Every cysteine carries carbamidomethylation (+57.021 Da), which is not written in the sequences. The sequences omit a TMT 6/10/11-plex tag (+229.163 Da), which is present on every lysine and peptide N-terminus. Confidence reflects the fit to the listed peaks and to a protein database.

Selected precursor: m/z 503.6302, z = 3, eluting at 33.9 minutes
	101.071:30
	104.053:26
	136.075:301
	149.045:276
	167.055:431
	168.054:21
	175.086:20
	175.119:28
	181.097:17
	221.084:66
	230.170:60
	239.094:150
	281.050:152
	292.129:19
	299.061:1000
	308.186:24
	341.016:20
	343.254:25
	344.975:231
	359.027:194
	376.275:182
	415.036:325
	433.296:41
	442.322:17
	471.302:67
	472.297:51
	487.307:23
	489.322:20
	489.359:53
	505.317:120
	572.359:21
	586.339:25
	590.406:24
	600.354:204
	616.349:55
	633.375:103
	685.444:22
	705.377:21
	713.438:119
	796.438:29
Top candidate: LEQIYQEK (secure)
Modifications: only the fixed ones
Elemental formula: C63[13C]8H115N13[15N]2O20
Calculated mass: 1507.8652 Da
Error: +2.4 ppm
Organism: Oceanidesulfovibrio marinus
Precursor neutral mass: 1507.869 Da
Identified fragments:
- 101.071: immonium Q
- 136.075: immonium Y
- 230.170: intact tag
- 308.186: y3-H2O++
- 343.254: b1
- 376.275: y1
- 472.297: b2
- 487.307: y2-H2O
- 505.317: y2
- 572.359: a3
- 600.354: b3
- 616.349: y3-NH3
- 633.375: y3
- 685.444: a4
- 713.438: b4
- 796.438: y4

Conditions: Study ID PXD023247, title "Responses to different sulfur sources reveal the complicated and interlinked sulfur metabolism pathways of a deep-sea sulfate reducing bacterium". The biological source of the sample is Oceanidesulfovibrio marinus. The sample: run type: fraction series; strain: CS1; material: cells. Digestion: trypsin. Note that the data were acquired on Q Exactive Plus with HCD fragmentation.